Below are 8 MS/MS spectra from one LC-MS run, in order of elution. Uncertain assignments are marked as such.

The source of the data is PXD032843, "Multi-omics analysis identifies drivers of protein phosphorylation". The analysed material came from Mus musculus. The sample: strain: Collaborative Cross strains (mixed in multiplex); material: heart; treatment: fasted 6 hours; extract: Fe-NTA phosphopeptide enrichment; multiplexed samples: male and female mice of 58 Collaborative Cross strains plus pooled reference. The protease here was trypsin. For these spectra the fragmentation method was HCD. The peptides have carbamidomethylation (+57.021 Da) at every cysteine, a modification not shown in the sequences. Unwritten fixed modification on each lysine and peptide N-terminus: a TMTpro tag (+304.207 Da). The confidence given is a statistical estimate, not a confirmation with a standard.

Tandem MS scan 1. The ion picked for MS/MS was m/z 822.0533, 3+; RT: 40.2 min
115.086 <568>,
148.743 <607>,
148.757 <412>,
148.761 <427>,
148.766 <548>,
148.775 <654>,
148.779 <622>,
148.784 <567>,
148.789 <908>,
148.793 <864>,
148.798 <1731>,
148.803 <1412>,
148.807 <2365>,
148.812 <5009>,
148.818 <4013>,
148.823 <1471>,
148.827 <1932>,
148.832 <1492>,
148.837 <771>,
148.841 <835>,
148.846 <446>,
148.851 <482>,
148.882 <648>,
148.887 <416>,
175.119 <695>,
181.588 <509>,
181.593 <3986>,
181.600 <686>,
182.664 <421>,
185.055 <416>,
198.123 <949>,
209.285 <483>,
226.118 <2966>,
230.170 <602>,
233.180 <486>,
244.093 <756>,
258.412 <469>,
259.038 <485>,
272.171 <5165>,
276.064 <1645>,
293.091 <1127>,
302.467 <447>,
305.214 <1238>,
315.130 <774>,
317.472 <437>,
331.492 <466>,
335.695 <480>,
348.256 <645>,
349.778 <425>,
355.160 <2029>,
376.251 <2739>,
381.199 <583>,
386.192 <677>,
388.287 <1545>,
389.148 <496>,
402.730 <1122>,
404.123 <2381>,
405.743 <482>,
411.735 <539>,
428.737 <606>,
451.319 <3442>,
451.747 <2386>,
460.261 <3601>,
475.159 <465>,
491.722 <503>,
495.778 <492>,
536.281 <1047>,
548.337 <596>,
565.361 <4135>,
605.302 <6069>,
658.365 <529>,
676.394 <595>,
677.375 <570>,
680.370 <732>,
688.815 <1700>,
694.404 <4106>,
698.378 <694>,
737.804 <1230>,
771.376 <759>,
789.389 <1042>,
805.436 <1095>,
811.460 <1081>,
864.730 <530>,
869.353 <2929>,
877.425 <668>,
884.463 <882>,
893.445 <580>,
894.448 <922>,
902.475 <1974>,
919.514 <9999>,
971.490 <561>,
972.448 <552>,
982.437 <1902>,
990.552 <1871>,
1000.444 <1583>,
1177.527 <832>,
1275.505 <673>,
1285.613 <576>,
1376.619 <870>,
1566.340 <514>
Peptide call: ACS(ph)PSLCDQAAPQENK (confidence 99%)
PTMs: phosphorylation on S3
Formula: C86[13C]14H165N24[15N]4O37PS2
Measured neutral mass: 2463.138 Da
Residues whose order the peaks leave open: S3-L6, C7-D8, Q9-A10
Ion assignments:
internal PQ-CO: 198.12
internal PQ: 226.12
internal DQ: 244.09
internal CD: 276.06
tag ion: 305.21
internal DQA: 315.13
a1: 348.26
internal PQE: 355.16
b1: 376.25
internal LCD: 389.15
y4-H2O 2+: 402.73
internal CDQ: 404.12
y4 2+: 411.74
y1: 451.32
y5-NH3 2+: 451.75
y5 2+: 460.26
internal CDQA: 475.16
y6 2+: 495.78
b2: 536.28
y2-NH3: 548.34
y2: 565.36
b3-H3PO4: 605.30
y3-H2O: 676.39
y3-NH3: 677.38
y3: 694.40
y4-NH3: 805.44
b5-H2O: 869.35
b6-H3PO4: 902.48
y5: 919.51
a6: 972.45
b6-H2O: 982.44
y6: 990.55
b6: 1000.44
b8-H3PO4: 1177.53
b8: 1275.51
b10-H3PO4: 1376.62

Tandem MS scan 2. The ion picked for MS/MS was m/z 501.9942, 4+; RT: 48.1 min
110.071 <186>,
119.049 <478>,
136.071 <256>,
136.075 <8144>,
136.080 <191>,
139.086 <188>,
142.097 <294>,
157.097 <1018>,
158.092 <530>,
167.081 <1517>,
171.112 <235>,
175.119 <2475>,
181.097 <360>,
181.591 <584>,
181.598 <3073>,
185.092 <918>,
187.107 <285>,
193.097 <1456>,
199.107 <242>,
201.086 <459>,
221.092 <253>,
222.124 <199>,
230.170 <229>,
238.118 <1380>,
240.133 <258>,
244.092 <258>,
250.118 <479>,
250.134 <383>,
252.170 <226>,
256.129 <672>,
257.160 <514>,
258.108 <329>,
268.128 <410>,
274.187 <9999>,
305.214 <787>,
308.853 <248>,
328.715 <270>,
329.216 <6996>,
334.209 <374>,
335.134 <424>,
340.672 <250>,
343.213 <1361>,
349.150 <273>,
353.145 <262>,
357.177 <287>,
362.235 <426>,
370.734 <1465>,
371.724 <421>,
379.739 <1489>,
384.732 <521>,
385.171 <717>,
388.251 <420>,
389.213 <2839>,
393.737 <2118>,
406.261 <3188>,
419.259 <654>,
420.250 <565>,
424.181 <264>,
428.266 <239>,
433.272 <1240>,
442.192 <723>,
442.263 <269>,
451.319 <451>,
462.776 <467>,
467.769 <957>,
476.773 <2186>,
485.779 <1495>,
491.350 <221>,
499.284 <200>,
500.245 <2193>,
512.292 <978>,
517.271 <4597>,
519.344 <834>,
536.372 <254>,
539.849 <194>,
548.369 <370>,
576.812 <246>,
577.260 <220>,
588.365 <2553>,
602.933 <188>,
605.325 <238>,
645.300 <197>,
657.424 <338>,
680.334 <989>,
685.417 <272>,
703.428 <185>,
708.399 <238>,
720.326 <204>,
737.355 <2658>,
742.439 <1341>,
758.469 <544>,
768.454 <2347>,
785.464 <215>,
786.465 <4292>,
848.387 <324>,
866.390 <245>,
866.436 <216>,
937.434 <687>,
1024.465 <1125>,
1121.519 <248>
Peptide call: TLS(ph)PTPSAEGYQDVR (confidence 95%)
PTMs: phosphorylation on S3
Formula: C77[13C]7H135N20[15N]2O32P
Measured neutral mass: 2003.948 Da
Residues whose order the peaks leave open: S3-T5
Ion assignments:
immonium Y: 136.08
internal PS-CO: 157.10
y1-NH3: 158.09
internal PS-H2O: 167.08
internal PT-CO: 171.11
y1: 175.12
internal PT-H2O: 181.10
internal PS: 185.09
internal GY-CO: 193.10
internal PT: 199.11
internal AE: 201.09
internal GY: 221.09
internal PSA-H2O: 238.12
internal QD: 244.09
y4-H2O 2+: 250.13
internal PSA: 256.13
y2-NH3: 257.16
internal AEG: 258.11
y2: 274.19
tag ion: 305.21
y5 2+: 340.67
internal GYQ: 349.15
internal TPSA: 357.18
internal PSAE: 385.17
y3: 389.21
b1: 406.26
internal PSAEG: 442.19
a2: 491.35
y4-NH3: 500.25
y4: 517.27
b2: 519.34
b3-H3PO4: 588.37
y5: 680.33
b4-H3PO4: 685.42
y6-NH3: 720.33
y6: 737.36
b5-H3PO4: 786.47
y7-H2O: 848.39
y7: 866.39
b5-H2O: 866.44
y8: 937.43
y9: 1024.47
y10: 1121.52

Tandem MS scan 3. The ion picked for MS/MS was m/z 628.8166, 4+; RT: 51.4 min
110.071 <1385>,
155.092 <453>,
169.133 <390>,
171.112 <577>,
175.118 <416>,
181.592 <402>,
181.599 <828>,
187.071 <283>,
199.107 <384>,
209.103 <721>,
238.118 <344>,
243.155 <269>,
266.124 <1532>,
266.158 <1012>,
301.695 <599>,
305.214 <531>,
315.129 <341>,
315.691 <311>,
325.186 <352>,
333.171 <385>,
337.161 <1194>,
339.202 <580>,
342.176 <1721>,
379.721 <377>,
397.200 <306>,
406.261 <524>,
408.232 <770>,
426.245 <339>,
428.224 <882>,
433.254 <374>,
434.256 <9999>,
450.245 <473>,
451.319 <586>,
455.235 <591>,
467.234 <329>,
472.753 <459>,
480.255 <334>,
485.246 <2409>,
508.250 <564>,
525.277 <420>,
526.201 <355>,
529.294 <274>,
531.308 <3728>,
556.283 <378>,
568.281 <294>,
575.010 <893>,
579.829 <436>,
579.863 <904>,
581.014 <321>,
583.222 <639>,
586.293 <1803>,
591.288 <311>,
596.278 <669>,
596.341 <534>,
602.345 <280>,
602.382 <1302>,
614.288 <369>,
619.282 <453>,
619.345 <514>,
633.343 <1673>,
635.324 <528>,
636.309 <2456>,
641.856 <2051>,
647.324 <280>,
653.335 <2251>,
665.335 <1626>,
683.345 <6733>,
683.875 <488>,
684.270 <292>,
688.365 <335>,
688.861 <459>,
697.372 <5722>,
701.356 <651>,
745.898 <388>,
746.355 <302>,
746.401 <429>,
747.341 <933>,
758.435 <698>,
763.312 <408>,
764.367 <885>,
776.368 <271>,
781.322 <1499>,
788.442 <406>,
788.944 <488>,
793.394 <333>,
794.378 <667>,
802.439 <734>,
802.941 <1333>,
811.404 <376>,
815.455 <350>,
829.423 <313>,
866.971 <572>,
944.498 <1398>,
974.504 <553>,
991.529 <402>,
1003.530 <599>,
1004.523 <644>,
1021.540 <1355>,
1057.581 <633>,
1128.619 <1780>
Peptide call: EPVQGEIAHQPLQPTGPSS(ph)R (confidence 55%) or EPVQGEIAHQPLQPTGPS(ph)SR (confidence 40%)
Measured neutral mass: 2511.237 Da
Ion assignments (first sequence):
immonium H: 110.07
internal PT-CO: 171.11
y1: 175.12
internal GE: 187.07
internal PT: 199.11
internal AH: 209.10
internal HQ: 266.12
tag ion: 305.21
internal QGE: 315.13
internal PVQ: 325.19
internal AHQ: 337.16
internal QPL: 339.20
y7-H3PO4 2+: 342.18
a1: 406.26
y4-H3PO4: 428.22
b1: 434.26
internal IAHQ: 450.25
y5-H3PO4: 485.25
y4: 526.20
b2: 531.31
y5: 583.22
y6-H3PO4: 586.29
a3: 602.38
b9 2+: 633.34
y7-H3PO4: 683.35
y6: 684.27
b10-H2O 2+: 688.37
b10-NH3 2+: 688.86
b10 2+: 697.37
b11 2+: 745.90
b11 2+ M+1: 746.40
b4: 758.44
y7-H2O: 763.31
y14-NH3 2+: 776.37
y7: 781.32
b12 2+: 802.44
b12 2+ M+1: 802.94
y8-H3PO4: 811.40
b5: 815.46
b6: 944.50
y10-H3PO4: 1021.54
b7: 1057.58
b8: 1128.62

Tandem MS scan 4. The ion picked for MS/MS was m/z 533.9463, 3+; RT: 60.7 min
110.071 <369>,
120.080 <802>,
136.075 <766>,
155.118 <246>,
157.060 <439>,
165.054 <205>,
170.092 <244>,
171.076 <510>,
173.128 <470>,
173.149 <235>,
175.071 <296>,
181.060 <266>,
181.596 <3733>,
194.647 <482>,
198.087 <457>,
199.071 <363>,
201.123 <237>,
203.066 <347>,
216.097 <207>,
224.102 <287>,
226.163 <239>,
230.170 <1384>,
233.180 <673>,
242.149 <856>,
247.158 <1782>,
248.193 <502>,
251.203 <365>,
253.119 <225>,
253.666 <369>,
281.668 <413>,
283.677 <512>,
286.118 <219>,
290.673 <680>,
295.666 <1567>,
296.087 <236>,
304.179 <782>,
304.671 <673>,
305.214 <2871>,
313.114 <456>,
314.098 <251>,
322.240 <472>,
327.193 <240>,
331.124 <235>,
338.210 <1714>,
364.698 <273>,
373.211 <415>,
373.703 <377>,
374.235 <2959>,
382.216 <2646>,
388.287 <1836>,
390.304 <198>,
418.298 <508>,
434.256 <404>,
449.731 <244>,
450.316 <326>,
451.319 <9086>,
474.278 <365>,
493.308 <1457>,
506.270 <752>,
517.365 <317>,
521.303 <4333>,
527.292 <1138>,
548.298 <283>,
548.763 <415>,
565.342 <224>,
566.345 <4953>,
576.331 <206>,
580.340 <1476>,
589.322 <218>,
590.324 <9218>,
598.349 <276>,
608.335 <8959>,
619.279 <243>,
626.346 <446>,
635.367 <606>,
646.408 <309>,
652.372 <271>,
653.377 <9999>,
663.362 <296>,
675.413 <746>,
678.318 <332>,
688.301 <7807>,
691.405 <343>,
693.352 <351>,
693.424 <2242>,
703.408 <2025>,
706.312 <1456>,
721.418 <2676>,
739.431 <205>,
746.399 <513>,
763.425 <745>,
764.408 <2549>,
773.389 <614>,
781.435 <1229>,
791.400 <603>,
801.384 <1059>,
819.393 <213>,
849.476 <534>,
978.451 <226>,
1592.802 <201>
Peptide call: S(ph)FSLQSDK (confidence 99%)
PTMs: phosphorylation on S1
Formula: C55[13C]14H113N12[15N]4O24P
Measured neutral mass: 1598.817 Da
Residues whose order the peaks leave open: S1-F2
Ion assignments:
immonium F: 120.08
internal SL-CO: 173.13
internal SD-CO: 175.07
internal QS-H2O: 198.09
internal SL: 201.12
internal SD: 203.07
internal QS: 216.10
y1 2+: 226.16
internal LQ: 242.15
y2 2+: 283.68
tag ion: 305.21
internal QSD-H2O: 313.11
y3 2+: 327.19
internal QSD: 331.12
y4-H2O 2+: 382.22
y1: 451.32
b2-H3PO4: 521.30
y2: 566.35
b3-H3PO4: 608.34
b2: 619.28
y3-H2O: 635.37
y3: 653.38
a3: 678.32
b3-H2O: 688.30
b3: 706.31
b4-H3PO4: 721.42
y4-H2O: 763.43
y4-NH3: 764.41
y4: 781.44
a4: 791.40
b4-H2O: 801.38
b4: 819.39
b5-H3PO4: 849.48

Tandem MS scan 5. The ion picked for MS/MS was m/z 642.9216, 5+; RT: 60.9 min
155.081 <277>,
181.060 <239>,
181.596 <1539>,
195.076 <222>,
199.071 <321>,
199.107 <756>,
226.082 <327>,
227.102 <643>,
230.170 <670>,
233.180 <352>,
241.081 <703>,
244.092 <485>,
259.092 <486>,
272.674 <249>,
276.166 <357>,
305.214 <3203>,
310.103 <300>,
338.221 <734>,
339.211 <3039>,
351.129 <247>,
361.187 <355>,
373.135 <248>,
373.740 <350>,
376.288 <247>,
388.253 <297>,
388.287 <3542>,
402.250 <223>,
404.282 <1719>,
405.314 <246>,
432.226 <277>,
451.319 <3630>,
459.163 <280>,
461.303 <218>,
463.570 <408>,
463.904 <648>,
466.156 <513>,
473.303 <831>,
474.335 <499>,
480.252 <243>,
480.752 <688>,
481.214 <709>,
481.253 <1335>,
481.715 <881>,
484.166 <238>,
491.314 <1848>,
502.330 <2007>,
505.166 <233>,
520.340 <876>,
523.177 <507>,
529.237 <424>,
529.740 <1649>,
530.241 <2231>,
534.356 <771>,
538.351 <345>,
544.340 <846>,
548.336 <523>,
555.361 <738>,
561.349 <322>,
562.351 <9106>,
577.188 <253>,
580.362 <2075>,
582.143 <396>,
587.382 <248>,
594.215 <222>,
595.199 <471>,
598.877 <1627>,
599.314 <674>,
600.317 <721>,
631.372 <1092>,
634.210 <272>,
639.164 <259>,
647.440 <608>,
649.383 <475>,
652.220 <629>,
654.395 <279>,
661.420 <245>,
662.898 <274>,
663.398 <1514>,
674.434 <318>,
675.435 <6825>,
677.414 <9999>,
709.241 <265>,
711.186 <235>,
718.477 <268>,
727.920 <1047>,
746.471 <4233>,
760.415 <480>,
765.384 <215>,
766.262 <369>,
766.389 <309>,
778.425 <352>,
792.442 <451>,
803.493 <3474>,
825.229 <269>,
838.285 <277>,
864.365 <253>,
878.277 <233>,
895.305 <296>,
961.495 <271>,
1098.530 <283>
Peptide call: VSALAGPS(ph)SDDENEEESKPEK (confidence 50%) or VSALAGPSS(ph)DDENEEESKPEK (confidence 45%)
Measured neutral mass: 3209.572 Da
Ion assignments (first sequence):
internal GP: 155.08
internal PE-CO: 199.11
internal EN-H2O: 226.08
internal PE: 227.10
internal EE-H2O: 241.08
internal EN: 244.09
internal EE: 259.09
tag ion: 305.21
y3 2+: 339.21
internal ENE: 373.14
a1: 376.29
b1: 404.28
y1: 451.32
b2-H2O: 473.30
b2: 491.31
internal SK-H2O: 502.33
internal SK: 520.34
a3: 534.36
b3-H2O: 544.34
y4 2+: 555.36
b3: 562.35
y2: 580.36
internal PS(ph)SDD: 582.14
y5 2+: 598.88
internal ESK-H2O: 631.37
a4: 647.44
internal ESK: 649.38
y6-H2O 2+: 654.40
y6 2+: 663.40
b4: 675.44
y3: 677.41
internal PS(ph)SDDE: 711.19
a5: 718.48
y7 2+: 727.92
b5: 746.47
internal EESK: 778.43
y8 2+: 792.44
b6: 803.49

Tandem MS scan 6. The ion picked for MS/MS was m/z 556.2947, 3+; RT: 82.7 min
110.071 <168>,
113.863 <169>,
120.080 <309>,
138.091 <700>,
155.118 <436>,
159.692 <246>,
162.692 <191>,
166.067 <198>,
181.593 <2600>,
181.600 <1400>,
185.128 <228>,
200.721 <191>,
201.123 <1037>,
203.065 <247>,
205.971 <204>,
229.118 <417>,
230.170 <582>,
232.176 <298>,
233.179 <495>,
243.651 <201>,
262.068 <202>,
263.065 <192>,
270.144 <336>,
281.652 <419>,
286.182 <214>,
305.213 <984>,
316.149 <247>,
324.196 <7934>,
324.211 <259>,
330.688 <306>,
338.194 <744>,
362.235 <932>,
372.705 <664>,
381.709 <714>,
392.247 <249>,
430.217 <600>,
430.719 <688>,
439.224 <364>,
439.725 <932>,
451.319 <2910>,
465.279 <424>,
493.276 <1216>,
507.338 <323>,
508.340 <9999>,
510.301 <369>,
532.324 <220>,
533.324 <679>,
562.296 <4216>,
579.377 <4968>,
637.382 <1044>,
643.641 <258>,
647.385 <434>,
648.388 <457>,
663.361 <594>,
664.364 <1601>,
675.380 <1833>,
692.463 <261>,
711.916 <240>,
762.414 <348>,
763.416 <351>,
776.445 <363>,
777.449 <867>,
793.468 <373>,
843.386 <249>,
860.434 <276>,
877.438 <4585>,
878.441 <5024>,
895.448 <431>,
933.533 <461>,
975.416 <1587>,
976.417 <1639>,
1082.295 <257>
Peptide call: GMS(ph)ISDLAGK (confidence 99%)
PTMs: phosphorylation on S3
Formula: C56[13C]14H122N13[15N]4O24PS
Measured neutral mass: 1665.862 Da
Residues whose order the peaks leave open: S3-D6
Ion assignments:
internal LA: 185.13
internal IS: 201.12
internal SD: 203.07
internal DL: 229.12
tag ion: 305.21
internal ISD: 316.15
b1: 362.24
y1: 451.32
a2: 465.28
b2: 493.28
y2: 508.34
b3-H3PO4: 562.30
y3: 579.38
b4-H3PO4: 675.38
y4: 692.46
b5-H3PO4: 762.41
b6-H3PO4: 877.44
b6-H3PO4 M+1: 878.44
b6: 975.42
b6 M+1: 976.42

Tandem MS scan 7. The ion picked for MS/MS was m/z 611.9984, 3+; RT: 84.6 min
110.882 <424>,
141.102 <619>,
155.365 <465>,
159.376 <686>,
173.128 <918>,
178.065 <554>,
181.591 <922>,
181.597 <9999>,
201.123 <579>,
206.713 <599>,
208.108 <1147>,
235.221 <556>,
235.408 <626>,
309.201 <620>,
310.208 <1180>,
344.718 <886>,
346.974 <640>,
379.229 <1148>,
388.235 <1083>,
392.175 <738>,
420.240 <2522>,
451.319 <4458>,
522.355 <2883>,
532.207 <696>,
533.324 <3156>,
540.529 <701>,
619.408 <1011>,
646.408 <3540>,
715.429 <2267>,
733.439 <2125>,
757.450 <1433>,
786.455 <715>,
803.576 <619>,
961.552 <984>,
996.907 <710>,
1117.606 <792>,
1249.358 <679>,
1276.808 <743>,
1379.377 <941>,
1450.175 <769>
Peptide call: DLISLDSS(ph)PAK (confidence 95%)
PTMs: phosphorylation on S8
Formula: C65[13C]14H135N14[15N]4O28P
Measured neutral mass: 1832.973 Da
Residues whose order the peaks leave open: L5-D6, S7-S8
Ion assignments:
internal IS-CO: 173.13
internal IS: 201.12
y3 2+: 310.21
y4-H3PO4 2+: 344.72
y5-H3PO4 2+: 388.24
b1: 420.24
y1: 451.32
y2: 522.36
b2: 533.32
y3: 619.41
b3: 646.41
b4-H2O: 715.43
b4: 733.44
b6: 961.55
b8-H3PO4: 1117.61

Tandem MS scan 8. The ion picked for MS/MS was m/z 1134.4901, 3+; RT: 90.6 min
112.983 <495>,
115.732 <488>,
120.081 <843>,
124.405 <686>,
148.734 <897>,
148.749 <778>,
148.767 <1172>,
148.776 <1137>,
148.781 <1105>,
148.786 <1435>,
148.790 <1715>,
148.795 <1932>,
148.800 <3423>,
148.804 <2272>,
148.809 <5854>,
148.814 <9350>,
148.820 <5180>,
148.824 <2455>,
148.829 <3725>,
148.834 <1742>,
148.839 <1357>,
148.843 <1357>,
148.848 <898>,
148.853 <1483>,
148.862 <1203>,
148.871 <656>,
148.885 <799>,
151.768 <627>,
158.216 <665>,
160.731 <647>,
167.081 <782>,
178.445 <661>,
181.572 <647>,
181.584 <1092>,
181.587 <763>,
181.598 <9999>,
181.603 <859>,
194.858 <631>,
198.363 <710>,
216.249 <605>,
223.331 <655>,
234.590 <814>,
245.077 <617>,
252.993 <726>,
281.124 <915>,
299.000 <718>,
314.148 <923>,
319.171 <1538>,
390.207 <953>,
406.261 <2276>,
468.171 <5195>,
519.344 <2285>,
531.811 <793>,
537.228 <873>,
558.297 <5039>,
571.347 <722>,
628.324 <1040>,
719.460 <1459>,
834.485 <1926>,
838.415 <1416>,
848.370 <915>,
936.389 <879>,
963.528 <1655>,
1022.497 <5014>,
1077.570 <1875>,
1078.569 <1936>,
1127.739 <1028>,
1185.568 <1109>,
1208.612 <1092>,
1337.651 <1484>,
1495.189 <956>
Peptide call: TISIDENMEPS(ph)PTGDFYPSPNS(ph)PAAGSR (confidence 85%) or TISIDENMEPSPT(ph)GDFYPSPNS(ph)PAAGSR (confidence 10%)
PTMs: phosphorylation on S11 and phosphorylation on S22
Formula: C133[13C]7H216N34[15N]2O56P2S
Measured neutral mass: 3400.448 Da
Residues whose order the peaks leave open: S3-I4, P10-S19, P20-S22, P23-A24, G26-R28
Ion assignments (first sequence):
immonium F: 120.08
y3: 319.17
y4: 390.21
b1: 406.26
b2: 519.34
y6: 558.30
b4: 719.46
b5: 834.49
y9-H3PO4: 838.42
y9: 936.39
b6: 963.53
y11-H3PO4: 1022.50
b7: 1077.57
b7 M+1: 1078.57
y12-H3PO4: 1185.57
b8: 1208.61
b9: 1337.65